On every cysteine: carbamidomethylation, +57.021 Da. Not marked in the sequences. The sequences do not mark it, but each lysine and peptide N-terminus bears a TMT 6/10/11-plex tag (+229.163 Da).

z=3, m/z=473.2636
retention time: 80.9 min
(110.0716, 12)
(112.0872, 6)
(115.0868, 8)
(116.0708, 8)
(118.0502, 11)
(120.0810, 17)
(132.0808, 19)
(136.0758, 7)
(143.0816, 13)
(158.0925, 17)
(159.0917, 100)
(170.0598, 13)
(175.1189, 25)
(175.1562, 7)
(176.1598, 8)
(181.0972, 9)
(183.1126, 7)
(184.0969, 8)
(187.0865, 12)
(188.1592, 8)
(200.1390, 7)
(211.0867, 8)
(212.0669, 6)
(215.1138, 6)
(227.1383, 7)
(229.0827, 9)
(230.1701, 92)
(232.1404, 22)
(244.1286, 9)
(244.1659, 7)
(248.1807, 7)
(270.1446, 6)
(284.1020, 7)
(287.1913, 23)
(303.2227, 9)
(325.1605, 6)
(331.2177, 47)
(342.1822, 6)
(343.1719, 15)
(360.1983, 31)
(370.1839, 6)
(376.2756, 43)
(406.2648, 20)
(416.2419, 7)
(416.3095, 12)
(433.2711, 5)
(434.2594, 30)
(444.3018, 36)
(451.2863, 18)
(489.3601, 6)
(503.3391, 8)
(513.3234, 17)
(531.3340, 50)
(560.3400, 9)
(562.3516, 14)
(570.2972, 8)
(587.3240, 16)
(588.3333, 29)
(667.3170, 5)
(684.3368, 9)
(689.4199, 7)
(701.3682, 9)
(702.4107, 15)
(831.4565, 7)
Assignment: TISWNNLQGR, 0.99
Modifications: only the fixed ones; Elemental formula: C59[13C]4H101N18[15N]O18; Monoisotopic mass: 1416.7677 Da; Cleavages seen: 8 of 9; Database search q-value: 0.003; Measured neutral mass: 1416.769 Da; Order not shown by the fragments: N6-L7
Annotated peaks: [(175.12, "y1"), (232.14, "y2"), (360.20, "y3"), (587.32, "y5"), (701.37, "y6"), (331.22, "b1"), (444.30, "b2"), (531.33, "b3"), (831.46, "b5"), (158.09, "y1-NH3"), (215.11, "y2-NH3"), (343.17, "y3-NH3"), (570.30, "y5-NH3"), (684.34, "y6-NH3"), (513.32, "b3-H2O"), (303.22, "a1"), (416.31, "a2"), (503.34, "a3"), (112.09, "immonium R-NH3"), (159.09, "immonium W"), (230.17, "intact tag")]

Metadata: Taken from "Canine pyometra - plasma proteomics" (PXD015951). Origin (species): Canis lupus familiaris. Experimental condition: material: blood plasma. The proteins had been digested by trypsin. The instrument was Q Exactive Plus.